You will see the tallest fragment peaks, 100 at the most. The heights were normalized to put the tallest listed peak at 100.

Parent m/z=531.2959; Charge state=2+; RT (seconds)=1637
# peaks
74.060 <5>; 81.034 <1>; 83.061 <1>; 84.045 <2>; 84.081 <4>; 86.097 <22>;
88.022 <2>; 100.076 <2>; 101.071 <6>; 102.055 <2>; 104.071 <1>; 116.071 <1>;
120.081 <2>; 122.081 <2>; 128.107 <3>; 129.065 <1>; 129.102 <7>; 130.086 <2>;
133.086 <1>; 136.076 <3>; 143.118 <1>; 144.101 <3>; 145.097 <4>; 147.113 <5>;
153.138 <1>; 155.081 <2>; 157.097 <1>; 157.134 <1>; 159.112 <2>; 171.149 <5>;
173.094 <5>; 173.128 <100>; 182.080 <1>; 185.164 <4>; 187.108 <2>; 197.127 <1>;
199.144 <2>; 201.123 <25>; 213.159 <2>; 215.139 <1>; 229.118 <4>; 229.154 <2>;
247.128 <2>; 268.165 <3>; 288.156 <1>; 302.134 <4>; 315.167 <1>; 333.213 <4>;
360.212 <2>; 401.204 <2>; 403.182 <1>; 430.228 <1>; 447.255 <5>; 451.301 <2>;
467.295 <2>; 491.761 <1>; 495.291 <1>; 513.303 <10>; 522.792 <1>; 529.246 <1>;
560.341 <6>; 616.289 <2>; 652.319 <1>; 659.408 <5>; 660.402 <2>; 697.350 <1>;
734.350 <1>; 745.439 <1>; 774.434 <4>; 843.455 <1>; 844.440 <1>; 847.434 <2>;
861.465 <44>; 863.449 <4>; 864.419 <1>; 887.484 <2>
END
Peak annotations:
147.11,y1 +K
333.21,y3 +SV
447.26,y4 +N
560.34,y5 +L
659.41,y6 +V
774.43,y7 +D
861.47,y8 +S
201.12,b2 +TV
288.16,b3 +S
403.18,b4 +D
129.10,y1-18
130.09,y1-17
229.15,y2-17
430.23,y4-17
843.46,y8-18
844.44,y8-17
74.06,a1
173.13,a2
159.11,internal VS-28
185.16,internal VL-28
187.11,internal VS
213.16,internal VL
302.13,internal VSD
315.17,internal LNS
401.20,internal VSDV
84.08,immonium K-17
86.10,immonium L/I
ID: TVSDVLNSVK
ID confidence: secure
Other possibilities: nothing close
Calculated monoisotopic mass: 1060.5764 Da; Precursor mass error: +0.8 ppm; Explained intensity: 72%; Bonds covered: 7 of 9; Protein: Conserved oligomeric Golgi complex subunit 2 (COG2, Q14746)

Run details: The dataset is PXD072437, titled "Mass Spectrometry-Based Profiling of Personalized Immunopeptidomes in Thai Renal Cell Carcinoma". Sample origin: Homo sapiens. The sample: material: kidney tumour tissue; clinical group: renal cell carcinoma; extract: HLA class I immunopeptides (W6/32 immunoprecipitation); fraction: 2. Which protease was used? None; the peptides were measured undigested. Source instrument: Q Exactive HF.